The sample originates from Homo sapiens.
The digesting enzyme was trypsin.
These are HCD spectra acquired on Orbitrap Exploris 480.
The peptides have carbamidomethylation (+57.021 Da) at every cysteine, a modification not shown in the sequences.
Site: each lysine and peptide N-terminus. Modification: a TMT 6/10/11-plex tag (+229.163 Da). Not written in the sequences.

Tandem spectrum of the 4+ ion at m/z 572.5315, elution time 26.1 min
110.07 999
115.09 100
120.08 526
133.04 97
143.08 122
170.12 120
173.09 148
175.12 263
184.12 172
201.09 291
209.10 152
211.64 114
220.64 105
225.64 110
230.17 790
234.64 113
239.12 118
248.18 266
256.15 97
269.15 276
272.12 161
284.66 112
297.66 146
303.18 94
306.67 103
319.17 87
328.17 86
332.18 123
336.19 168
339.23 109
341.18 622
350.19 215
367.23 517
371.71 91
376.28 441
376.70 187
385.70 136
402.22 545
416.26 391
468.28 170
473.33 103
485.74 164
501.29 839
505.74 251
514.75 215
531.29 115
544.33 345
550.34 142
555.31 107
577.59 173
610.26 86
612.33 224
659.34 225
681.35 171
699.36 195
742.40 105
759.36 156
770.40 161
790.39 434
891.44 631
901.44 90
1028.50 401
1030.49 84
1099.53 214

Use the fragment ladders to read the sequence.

A neutral mass of 2286.097 Da follows from the precursor at m/z 572.5315 with charge 4+.

y series from the C-terminal end, starting value H2O + H+ (19.018):
y1 175.12: +156.10 = R
y2 303.18: +128.06 = Q
y3 416.26: +113.08 = L/I
y4 531.29: +115.03 = D
y6 790.39: +259.10 = a gap consistent with C(+57.02) + V, or M + Q
y7 891.44: +101.05 = T
y8 1028.50: +137.06 = H
y9 1099.53: +71.03 = A
From the last y ion to the whole peptide (MH+): 1187.57 = a gap (residues unknown)

b ions, from the N-terminus, starting at a proton (1.007):
b1 367.23: +366.22 = H with the terminal +229.16
b2 468.28: +101.05 = T
b3 555.31: +87.03 = S
b4 612.33: +57.02 = G
b5 699.36: +87.03 = S
b6 770.40: +71.04 = A

Between the cleavages of b 770.40 and y 1099.53, by the precursor mass: 418.18 = a gap (residues unknown)

Result: HTSGSA{418.18}AHT{259.10}DLQR, incomplete where a mass is shown. Any L could be I.

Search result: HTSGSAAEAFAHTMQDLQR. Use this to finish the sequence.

The gap of 418.18 is AEAF, calculated 418.185.
The gap of 259.10 is MQ, calculated 259.099.
Its calculated mass is 2286.101 Da, and the precursor gives 2286.097.

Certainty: high, 99%
Peak assignments: 175.12 = y1 | 303.18 = y2 | 416.26 = y3 | 531.29 = y4 | 790.39 = y6 | 891.44 = y7 | 1028.50 = y8 | 514.75 = y8^2 | 1099.53 = y9 | 759.36 = y13^2 | 367.23 = b1 | 184.12 = b1^2 | 468.28 = b2 | 234.64 = b2^2 | 555.31 = b3 | 612.33 = b4 | 306.67 = b4^2 | 699.36 = b5 | 350.19 = b5^2 | 770.40 = b6 | 385.70 = b6^2 | 485.74 = b8^2 | 505.74 = y8-H2O^2 | 225.64 = b2-H2O^2 | 269.15 = b3-H2O^2 | 297.66 = b4-H2O^2 | 681.35 = b5-H2O | 341.18 = b5-H2O^2 | 376.70 = b6-H2O^2 | 339.23 = a1 | 742.40 = a6 | 115.09 = internal-AA-CO | 143.08 = internal-AA | 173.09 = internal-AE-CO | 201.09 = internal-AE | 209.10 = internal-AH | 239.12 = internal-HT | 272.12 = internal-AAE | 110.07 = immonium H | 120.08 = immonium F | 230.17 = whole tag